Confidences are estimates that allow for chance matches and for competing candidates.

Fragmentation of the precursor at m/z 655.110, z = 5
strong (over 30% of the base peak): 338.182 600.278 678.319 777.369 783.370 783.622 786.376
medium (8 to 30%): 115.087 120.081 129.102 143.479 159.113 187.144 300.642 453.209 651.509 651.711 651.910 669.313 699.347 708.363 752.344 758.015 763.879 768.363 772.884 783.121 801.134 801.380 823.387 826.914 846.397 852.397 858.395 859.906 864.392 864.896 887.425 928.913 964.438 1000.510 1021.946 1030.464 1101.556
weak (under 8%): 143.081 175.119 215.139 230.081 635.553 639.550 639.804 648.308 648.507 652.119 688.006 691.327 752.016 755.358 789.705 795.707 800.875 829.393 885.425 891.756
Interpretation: no confident match

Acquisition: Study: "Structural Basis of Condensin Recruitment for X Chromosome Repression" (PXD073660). The origin of the sample is Caenorhabditis elegans. The enzyme used for digestion was trypsin. The instrument used was Orbitrap Ascend.